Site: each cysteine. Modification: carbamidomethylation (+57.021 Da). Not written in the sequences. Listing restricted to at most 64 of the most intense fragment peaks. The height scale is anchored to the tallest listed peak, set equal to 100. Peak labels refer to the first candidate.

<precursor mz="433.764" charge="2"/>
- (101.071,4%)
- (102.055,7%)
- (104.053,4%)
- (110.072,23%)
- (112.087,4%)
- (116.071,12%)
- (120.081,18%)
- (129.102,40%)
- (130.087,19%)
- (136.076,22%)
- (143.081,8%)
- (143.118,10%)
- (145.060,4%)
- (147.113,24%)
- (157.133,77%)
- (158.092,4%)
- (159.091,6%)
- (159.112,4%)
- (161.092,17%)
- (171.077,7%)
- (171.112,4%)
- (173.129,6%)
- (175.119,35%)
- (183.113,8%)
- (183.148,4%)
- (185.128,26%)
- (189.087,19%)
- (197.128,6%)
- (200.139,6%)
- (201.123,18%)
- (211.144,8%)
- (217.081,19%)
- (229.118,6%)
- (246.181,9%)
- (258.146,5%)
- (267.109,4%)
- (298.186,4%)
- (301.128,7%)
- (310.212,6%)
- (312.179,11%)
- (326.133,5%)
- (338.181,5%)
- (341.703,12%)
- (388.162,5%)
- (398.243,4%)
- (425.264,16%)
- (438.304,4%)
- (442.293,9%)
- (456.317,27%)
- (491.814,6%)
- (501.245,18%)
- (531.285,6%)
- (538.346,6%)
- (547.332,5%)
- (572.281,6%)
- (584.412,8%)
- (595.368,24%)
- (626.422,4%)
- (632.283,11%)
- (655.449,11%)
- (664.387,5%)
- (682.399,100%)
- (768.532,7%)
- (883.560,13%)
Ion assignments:
- y1 +R, 175.119
- y2 +H, 312.179
- y3 +L, 425.264
- y4 +L, 538.346
- y5 +G, 595.368
- y5^2, 298.186
- y6 +S, 682.399
- y6^2, 341.703
- y7^2 +L, 398.243
- b2 +AL, 185.128
- y1-NH3, 158.092
- y6-H2O, 664.387
- a2, 157.133
- internal GL-CO, 143.118
- internal SG, 145.060
- internal GL, 171.112
- internal LS-CO, 173.129
- internal LS-H2O, 183.113
- internal LS, 201.123
- internal LSG, 258.146
- imm(H), 110.072
- imm(R-NH3), 112.087
Leading candidate: ALSGLLHR - near certain
Formula: C38H67N13O10
Calculated monoisotopic mass: 865.5134 Da
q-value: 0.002
From protein: Trifunctional enzyme subunit beta, mitochondrial (Hadhb, Q99JY0)
Residues: 84-91
Organism: Mus musculus
Measured neutral mass: 865.513 Da
Termini: one end was not made by the enzyme

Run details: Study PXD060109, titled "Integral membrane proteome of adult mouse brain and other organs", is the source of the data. Taxonomy: Mus musculus. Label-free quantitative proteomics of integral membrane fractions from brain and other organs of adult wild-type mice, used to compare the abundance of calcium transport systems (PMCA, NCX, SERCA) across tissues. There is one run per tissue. Sample details: genotype: wild type; material: kidney; extract: integral membrane fraction (carbonate-extracted); time: adult. Proteins were proteolysed with trypsin.